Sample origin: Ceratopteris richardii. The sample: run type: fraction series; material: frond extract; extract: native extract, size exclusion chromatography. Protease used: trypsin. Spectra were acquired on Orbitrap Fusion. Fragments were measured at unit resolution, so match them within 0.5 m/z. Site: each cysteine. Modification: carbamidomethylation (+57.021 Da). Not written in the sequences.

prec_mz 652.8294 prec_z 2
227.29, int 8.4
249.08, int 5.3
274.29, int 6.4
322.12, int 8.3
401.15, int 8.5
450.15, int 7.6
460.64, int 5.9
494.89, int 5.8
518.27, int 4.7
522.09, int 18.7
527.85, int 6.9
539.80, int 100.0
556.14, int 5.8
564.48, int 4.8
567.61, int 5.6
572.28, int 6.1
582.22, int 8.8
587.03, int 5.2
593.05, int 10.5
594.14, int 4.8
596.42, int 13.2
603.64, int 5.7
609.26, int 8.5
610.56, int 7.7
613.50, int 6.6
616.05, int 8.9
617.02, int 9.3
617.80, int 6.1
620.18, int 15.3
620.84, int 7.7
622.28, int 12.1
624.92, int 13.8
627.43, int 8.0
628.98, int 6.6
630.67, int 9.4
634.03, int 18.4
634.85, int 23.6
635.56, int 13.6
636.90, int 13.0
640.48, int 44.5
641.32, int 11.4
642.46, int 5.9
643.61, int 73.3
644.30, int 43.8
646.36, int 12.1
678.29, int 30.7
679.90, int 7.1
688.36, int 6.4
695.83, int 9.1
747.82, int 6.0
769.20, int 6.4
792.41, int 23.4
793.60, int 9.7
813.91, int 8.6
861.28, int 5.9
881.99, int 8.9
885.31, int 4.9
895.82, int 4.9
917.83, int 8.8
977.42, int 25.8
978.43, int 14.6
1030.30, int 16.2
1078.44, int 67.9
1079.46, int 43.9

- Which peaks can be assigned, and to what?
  {"y4": 450.15, "y6": 678.29, "y7": 792.41, "y9": 977.42, "y10": 1078.44, "y10^2": 539.80, "y11^2": 596.42, "b2": 227.29, "b6": 627.43, "b6-H2O": 609.26, "precursor-H2O^2": 643.61, "y7 M+1": 793.60, "y9 M+1": 978.43, "y10 M+1": 1079.46}

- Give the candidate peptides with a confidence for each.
  LITGQNPMSSEK [very strong]

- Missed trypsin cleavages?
  There are none.